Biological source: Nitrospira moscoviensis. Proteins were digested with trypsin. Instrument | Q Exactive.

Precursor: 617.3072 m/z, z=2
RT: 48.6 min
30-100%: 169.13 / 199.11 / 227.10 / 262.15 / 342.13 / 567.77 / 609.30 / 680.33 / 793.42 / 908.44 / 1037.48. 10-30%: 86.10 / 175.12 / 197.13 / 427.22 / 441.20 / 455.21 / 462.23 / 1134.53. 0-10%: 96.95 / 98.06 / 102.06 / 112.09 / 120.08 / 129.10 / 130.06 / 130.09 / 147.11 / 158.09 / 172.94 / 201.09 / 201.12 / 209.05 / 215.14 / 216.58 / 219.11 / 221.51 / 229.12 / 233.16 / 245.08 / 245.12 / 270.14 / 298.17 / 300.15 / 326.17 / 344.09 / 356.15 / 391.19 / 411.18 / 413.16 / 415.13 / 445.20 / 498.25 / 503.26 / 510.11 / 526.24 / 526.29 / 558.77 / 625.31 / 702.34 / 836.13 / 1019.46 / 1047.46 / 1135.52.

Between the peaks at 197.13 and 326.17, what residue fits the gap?
A difference of 129.04 is observed; it matches glutamate (E), residue mass 129.04.

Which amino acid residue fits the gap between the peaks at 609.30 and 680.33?
Difference 71.03, in line with alanine (A) (residue mass 71.04).

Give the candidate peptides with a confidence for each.
VPEDIAFAESR (firm)

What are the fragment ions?
Imm-L/I	86.10
Imm-E	102.06
Imm-R-NH3	112.09
Imm-F	120.08
y1-NH3	158.09
a2	169.13
y1	175.12
b2	197.13
internal PE-CO	199.11
internal AE	201.09
internal DI-CO	201.12
internal AF	219.11
internal PE	227.10
internal DI	229.12
internal ED	245.08
y2-NH3	245.12
y2	262.15
a3	298.17
internal DIA	300.15
b3	326.17
internal PED	342.13
y3	391.19
b4	441.20
y4-NH3	445.20
internal PEDI	455.21
y4	462.23
y10-H2O++	558.77
y10++	567.77
y5	609.30
b6	625.31
y6	680.33
y7	793.42
y8	908.44
y9	1037.48
y10	1134.53

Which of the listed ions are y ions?
y1, y2, y3, y4, y5, y6, y7, y8, y9 and y10.

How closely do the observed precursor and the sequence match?
Taking 617.3091 as the calculated m/z, the error equals -3.1 ppm.